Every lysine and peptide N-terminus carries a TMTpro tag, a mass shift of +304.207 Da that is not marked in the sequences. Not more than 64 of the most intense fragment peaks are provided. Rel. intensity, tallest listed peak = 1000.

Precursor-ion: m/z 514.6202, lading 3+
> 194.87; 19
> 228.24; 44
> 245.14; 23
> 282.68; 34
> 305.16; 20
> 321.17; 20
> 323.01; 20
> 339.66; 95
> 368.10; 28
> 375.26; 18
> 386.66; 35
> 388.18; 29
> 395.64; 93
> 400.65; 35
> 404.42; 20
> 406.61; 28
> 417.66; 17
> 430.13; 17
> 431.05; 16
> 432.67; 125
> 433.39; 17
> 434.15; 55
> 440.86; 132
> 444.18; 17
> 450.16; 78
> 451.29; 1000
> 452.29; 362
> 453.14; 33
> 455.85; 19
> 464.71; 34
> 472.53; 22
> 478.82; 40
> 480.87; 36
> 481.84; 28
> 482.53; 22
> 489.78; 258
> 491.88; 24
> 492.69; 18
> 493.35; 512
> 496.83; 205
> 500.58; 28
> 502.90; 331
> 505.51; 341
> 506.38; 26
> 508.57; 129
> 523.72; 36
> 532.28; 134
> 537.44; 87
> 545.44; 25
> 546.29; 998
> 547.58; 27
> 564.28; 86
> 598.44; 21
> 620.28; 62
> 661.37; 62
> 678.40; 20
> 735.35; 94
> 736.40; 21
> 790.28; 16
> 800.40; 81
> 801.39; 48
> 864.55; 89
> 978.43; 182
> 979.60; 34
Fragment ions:
  451.29 y1 +K
  564.28 y2 +L
  282.68 y2^2+
  678.40 y3 +N
  339.66 y3^2+
  404.42 y4^2+ +E
  434.15 b1 +E
  620.28 b2 +W
  735.35 b3 +D
  432.67 b4^2+ +E
  978.43 b5 +N
  489.78 b5^2+
  546.29 b6^2+ +L
  661.37 y3-17
  537.44 b6-18^2+
  508.57 prec-18^3+
  452.29 y1 13C
  736.40 b3 13C
  979.60 b5 13C
Best match: EWDENLK
Chance of being right: 99%
Modifications: only the fixed ones | Chemical formula: C57[13C]14H110N12[15N]4O21 | Theoretical neutral mass: 1540.8383 Da | Explained intensity: 56% | Cleavages seen: 6 of 6 | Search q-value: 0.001 | From protein: Protein cereblon (Crbn, Q8C7D2) | Taxon: Mus musculus | Observed mass: 1540.839 Da

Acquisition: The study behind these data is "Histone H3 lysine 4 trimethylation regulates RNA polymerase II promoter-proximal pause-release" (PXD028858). Sample organism: Mus musculus. The sample: strain: E14 embryonic stem cells, DPY30-mAID; material: cells; extract: immunoprecipitate; mixed conditions: vehicle (DMSO) 0 h and auxin 8 h; anti-RNA polymerase II and IgG control pull-downs. The digestion used trypsin. How were the spectra acquired? On Orbitrap Fusion Lumos, using CID. Expect fragment mass errors of up to 0.5 m/z.